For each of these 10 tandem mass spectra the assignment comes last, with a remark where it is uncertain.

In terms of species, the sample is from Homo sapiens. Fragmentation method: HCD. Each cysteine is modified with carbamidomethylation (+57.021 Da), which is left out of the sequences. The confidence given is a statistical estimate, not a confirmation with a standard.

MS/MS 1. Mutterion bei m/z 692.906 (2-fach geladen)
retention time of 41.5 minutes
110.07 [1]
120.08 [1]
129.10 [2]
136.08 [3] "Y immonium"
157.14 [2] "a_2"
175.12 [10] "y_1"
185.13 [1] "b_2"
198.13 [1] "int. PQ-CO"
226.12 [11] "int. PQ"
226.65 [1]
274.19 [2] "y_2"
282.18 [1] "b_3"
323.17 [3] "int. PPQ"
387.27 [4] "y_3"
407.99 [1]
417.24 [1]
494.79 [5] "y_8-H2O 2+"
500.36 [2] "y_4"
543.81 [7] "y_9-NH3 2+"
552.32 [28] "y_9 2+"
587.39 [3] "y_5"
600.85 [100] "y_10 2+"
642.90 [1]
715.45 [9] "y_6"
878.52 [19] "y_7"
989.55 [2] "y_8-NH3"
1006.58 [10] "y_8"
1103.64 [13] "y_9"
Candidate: ALPPQYQSIIVR (99%)
Formula: C64H105N17O17; Calculated monoisotopic mass: 1383.7874 Da; Bonds covered: 10 of 11; From protein: Spermatogenesis-associated protein 46 (SPATA46, Q5T0L3)

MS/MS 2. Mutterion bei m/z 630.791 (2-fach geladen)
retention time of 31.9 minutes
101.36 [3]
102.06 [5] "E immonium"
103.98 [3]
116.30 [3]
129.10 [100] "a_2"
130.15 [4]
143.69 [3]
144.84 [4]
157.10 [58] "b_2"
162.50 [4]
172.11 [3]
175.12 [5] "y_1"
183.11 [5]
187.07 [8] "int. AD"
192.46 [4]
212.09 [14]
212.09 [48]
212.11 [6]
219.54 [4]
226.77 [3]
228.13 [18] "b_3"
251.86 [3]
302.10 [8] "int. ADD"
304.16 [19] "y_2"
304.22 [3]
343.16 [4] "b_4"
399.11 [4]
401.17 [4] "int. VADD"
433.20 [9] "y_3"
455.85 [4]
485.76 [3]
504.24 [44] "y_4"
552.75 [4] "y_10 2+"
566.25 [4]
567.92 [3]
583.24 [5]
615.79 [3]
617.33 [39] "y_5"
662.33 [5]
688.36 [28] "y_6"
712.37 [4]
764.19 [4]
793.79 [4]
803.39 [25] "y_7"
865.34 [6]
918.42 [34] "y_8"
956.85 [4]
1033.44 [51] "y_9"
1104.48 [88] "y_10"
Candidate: GVADDDALAEER (99%)
Formula: C50H81N15O23; Calculated monoisotopic mass: 1259.5630 Da; Bonds covered: 10 of 11; From protein: DnaJ homolog subfamily B member 6 (DNAJB6, O75190)

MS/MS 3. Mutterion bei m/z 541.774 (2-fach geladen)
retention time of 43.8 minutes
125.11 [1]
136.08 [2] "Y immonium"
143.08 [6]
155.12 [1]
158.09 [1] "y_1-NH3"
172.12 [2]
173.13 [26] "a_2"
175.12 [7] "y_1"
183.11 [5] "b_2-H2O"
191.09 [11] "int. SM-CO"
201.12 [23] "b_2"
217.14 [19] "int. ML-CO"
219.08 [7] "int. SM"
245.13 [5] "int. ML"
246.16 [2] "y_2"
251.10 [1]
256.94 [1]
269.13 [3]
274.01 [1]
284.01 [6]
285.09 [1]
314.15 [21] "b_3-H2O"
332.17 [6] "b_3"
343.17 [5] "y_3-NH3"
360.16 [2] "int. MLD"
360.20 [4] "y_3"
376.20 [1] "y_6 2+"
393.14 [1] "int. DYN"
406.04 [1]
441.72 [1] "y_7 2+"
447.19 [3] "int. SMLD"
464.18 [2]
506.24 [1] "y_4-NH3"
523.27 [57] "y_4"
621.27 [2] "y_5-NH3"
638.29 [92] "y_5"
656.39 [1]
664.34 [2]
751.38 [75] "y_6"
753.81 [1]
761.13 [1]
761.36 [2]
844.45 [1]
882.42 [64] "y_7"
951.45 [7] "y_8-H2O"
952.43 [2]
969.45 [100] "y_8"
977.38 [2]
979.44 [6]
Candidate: ISMLDYNAR (99%)
Formula: C46H75N13O15S; Calculated monoisotopic mass: 1081.5226 Da; Bonds covered: 8 of 8; From protein: Noelin-3 (OLFM3, Q96PB7)

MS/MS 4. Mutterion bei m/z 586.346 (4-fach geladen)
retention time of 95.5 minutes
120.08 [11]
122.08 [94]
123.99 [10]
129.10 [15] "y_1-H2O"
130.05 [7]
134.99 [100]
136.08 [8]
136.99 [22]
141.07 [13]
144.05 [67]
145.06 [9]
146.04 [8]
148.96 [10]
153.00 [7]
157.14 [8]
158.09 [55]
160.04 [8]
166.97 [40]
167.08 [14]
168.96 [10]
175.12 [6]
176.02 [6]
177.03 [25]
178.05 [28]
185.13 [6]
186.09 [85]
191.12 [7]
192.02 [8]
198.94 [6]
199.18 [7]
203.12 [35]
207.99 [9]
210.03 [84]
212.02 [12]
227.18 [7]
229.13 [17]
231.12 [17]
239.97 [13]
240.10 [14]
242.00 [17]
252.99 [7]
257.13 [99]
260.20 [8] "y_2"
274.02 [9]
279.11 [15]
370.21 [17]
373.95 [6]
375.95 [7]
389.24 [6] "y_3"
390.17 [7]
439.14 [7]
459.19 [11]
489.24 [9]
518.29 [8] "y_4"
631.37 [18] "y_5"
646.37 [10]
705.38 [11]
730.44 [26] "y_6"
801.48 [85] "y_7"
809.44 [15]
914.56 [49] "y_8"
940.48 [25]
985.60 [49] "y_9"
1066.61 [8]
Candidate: GEGKSKKISKKN(deam)AAIAVLEELK (65%); else GEGKSKKISKKNAAIAVLEELK via the M+1 peak (20%)
From protein: Double-stranded RNA-binding protein Staufen homolog 1 (STAU1, O95793)

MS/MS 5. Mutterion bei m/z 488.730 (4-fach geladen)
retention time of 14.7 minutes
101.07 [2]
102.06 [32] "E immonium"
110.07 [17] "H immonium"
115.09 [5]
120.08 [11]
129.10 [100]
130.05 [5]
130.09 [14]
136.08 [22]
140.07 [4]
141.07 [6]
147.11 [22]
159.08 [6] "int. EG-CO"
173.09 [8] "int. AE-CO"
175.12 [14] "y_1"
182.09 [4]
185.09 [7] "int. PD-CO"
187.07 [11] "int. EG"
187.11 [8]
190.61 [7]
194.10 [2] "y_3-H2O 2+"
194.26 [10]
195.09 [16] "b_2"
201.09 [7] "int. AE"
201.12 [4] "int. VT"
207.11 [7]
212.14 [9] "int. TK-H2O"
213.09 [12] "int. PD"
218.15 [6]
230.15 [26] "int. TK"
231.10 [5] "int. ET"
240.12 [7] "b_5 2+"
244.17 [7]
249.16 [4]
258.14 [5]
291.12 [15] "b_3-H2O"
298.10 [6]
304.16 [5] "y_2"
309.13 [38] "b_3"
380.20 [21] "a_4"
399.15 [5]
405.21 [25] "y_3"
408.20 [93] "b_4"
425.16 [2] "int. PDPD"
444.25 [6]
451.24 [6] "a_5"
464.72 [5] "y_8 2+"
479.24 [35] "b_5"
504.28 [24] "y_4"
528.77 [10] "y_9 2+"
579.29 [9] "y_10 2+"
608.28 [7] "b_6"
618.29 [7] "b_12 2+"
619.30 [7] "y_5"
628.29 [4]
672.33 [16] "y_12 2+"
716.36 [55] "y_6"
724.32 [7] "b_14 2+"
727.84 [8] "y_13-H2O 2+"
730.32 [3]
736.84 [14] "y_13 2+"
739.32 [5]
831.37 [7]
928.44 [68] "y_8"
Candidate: HGNVAEGETKPDPDVTER via the M+1 peak (90%)
Formula: C80H127N25O32; Calculated monoisotopic mass: 1949.9079 Da; Bonds covered: 14 of 17; From protein: Hemopexin (HPX, P02790)

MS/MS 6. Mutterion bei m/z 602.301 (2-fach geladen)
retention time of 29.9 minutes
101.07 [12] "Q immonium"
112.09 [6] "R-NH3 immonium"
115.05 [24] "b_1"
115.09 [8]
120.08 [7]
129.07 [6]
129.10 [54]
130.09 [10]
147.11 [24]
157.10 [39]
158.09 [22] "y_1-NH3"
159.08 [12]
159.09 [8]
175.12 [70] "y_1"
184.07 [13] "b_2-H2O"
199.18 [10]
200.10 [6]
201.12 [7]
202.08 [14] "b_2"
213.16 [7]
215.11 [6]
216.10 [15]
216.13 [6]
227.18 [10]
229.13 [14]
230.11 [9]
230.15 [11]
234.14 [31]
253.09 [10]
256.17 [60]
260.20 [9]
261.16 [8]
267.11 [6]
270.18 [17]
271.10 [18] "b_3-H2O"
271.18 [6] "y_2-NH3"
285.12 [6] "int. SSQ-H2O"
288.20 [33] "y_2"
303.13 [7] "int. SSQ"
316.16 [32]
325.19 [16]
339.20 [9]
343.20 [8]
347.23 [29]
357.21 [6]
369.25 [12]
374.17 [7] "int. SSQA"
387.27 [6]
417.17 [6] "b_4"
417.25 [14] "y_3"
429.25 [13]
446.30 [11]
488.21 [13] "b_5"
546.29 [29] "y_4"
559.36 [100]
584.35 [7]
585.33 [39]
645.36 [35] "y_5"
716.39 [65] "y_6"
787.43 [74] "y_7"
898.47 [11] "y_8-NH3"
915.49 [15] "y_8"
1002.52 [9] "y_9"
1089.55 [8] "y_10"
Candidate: (carb)-ASSQAAVEELR (99%)
Formula: C48H82N16O20; Calculated monoisotopic mass: 1202.5891 Da; Bonds covered: 10 of 10; From protein: SH3 domain-containing kinase-binding protein 1 (SH3KBP1, Q96B97)

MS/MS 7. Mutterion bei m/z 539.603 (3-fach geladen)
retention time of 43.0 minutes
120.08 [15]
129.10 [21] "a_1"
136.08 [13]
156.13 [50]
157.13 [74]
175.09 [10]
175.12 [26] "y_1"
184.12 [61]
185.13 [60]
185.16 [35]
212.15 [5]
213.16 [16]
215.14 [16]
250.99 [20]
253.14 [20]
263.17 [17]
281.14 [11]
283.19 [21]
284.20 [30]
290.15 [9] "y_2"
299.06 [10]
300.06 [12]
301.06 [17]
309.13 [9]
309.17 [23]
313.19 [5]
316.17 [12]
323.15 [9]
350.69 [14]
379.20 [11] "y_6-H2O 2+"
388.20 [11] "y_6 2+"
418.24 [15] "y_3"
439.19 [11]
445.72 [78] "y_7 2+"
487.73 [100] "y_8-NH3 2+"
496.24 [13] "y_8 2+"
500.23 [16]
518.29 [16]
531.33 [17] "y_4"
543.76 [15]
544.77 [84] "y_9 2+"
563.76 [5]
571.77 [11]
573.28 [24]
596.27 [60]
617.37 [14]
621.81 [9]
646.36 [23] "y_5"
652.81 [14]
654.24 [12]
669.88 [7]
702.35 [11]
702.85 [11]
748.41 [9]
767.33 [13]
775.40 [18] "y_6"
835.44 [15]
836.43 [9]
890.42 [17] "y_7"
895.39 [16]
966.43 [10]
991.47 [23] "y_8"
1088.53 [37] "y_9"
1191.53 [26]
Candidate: (carb)-IVICPTDEDLKDR (99%)
Formula: C67H113N19O25S; Calculated monoisotopic mass: 1615.7876 Da; Bonds covered: 9 of 12; From protein: Heterogeneous nuclear ribonucleoprotein U-like protein 1 (HNRNPUL1, Q9BUJ2)

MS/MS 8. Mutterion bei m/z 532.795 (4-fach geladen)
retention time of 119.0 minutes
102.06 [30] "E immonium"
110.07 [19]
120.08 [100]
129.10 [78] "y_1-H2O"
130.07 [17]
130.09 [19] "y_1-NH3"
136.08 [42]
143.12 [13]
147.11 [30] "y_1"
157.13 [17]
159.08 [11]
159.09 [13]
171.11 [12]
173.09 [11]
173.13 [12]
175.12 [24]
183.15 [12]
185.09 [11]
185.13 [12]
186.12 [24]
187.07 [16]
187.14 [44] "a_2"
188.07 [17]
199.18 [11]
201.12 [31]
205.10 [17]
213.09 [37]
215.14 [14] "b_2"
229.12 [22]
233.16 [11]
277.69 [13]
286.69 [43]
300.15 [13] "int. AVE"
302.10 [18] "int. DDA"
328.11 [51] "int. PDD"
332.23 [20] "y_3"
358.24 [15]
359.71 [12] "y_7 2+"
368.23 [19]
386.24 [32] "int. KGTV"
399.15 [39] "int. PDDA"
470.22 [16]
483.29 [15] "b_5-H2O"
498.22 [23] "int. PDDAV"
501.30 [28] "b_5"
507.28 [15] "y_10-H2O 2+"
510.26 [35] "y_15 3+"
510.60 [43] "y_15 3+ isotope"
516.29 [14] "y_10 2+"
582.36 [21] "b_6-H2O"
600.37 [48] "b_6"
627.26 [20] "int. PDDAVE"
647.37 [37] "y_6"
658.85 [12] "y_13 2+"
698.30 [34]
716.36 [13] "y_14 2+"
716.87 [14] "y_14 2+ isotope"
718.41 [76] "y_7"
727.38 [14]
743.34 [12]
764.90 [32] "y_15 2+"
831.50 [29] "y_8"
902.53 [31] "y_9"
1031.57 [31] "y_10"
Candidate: TLKGTVPDDAVEALADSLGKK (99%)
Formula: C92H158N24O33; Calculated monoisotopic mass: 2127.1423 Da; Bonds covered: 12 of 20; From protein: Calpastatin (CAST, P20810)

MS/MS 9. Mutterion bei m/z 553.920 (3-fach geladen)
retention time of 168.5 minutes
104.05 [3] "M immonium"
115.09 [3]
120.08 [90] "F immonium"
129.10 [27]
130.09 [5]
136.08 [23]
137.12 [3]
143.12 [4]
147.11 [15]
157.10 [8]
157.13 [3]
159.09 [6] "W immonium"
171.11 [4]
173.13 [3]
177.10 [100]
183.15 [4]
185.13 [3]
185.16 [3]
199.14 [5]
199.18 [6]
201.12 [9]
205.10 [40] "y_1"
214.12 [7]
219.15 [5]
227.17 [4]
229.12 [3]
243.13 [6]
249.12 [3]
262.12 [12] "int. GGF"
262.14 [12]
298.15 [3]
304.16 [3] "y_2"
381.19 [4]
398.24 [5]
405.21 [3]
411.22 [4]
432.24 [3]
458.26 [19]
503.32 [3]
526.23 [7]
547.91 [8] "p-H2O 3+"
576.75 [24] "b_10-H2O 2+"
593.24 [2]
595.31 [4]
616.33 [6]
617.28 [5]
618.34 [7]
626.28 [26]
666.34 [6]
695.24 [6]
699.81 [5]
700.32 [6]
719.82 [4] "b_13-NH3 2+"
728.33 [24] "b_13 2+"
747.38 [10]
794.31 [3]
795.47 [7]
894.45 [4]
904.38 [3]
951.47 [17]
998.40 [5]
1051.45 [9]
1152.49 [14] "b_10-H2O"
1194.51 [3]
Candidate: M(ox)GGFGSRFWQEGVW (60%)

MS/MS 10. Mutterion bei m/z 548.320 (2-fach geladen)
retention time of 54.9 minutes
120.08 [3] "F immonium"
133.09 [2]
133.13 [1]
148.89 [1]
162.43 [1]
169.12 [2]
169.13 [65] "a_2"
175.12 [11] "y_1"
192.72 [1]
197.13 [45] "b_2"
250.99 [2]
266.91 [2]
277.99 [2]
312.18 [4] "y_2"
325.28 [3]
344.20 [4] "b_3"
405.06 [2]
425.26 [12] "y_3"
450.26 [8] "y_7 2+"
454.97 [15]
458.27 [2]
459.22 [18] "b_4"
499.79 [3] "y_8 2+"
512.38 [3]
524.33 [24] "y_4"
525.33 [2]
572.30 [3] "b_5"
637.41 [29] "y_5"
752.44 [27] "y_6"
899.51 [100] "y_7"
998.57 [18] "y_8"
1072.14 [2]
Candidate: PVFDIVIHR (99%)
Formula: C52H82N14O12; Calculated monoisotopic mass: 1094.6237 Da; Bonds covered: 8 of 8; From protein: Mediator of RNA polymerase II transcription subunit 23 (MED23, Q9ULK4)